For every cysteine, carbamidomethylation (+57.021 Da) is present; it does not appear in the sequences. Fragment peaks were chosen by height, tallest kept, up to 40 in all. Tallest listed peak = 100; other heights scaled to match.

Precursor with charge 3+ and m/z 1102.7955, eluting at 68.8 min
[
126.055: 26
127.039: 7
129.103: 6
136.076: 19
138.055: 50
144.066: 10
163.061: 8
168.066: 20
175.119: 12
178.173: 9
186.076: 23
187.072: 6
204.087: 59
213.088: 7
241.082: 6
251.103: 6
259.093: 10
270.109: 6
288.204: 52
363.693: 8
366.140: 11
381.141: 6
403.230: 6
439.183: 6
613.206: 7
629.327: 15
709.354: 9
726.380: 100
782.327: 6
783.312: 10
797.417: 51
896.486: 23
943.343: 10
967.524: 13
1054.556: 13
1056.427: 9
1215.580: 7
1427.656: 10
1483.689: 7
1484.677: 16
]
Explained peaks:
- 136.076: imm. Y
- 175.119: y1
- 187.072: internal EG
- 213.088: internal PD
- 241.082: internal Q(deam)E-18
- 259.093: internal Q(deam)E
- 270.109: internal GPD
- 288.204: y2
- 363.693: y6^2
- 403.230: y3
- 439.183: internal PPED
- 613.206: b5
- 629.327: y5
- 709.354: y6-17
- 726.380: y6
- 783.312: b7
- 797.417: y7
- 896.486: y8
- 943.343: b8
- 967.524: y9
- 1054.556: y10
- 1056.427: b9
- 1483.689: y14
First choice: GHCQ(deam)EGLCICEEGYQGPDCSAVAPPEDLR isolated at M+1 - 85% or GHCQ(deam)EGLCICEEGYQ(deam)GPDCSAVAPPEDLR - 5%
Chemical formula: C134H205N39O51S4
Monoisotopic mass: 3304.3529 Da
Intensity explained: 59%
Protein match: Tenascin-R (Tnr, Q8BYI9)
Location: 305-333
Taxon: Mus musculus
Order not shown by the fragments: G1-E5, G6-L7, C10-Q15, G16-C19, P25-E26

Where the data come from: Experimental condition: organism: Mus musculus; material: brain; treatment: sialidase. Cleaved with trypsin. Which instrument and fragmentation? Orbitrap Fusion Lumos and HCD.